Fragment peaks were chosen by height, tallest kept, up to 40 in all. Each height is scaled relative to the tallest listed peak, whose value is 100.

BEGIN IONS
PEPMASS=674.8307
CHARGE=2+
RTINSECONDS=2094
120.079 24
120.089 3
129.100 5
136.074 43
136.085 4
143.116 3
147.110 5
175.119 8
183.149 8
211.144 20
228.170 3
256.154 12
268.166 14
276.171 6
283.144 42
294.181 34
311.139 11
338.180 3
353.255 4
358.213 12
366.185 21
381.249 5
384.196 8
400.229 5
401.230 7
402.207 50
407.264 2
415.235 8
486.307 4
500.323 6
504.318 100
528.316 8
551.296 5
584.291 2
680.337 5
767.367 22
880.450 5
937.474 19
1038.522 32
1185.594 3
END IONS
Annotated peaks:
175.119: y1 +R
338.180: y2 +Y
551.296: y4 +NV
680.337: y5 +E
767.367: y6 +S
880.450: y7 +L
937.474: y8 +G
1038.522: y9 +T
1185.594: y10 +F
311.139: b2 +YF
584.291: y10-H2O^2
283.144: a2
384.196: a3
120.079: imm F
136.074: imm Y
Possible peptides:
1. YFTGLSENVYR (secure, 99%)
Theoretical neutral mass: 1347.6459 Da
Precursor mass error: +0.7 ppm
Bonds covered: 9 of 10
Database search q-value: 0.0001
Source protein: Peptidase, M20E (Gly-X carboxypeptidase) subfamily (MXAN_2289, Q1DA13)
Residues: 436-446
Order not fixed by the main ion series: N8-V9

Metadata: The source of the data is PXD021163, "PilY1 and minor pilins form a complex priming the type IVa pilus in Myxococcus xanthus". The biological material was derived from Myxococcus xanthus DK 1622. Sample details: strain: DK1622 derivative. Protein cleavage by trypsin. For these measurements the instrument was Q Exactive.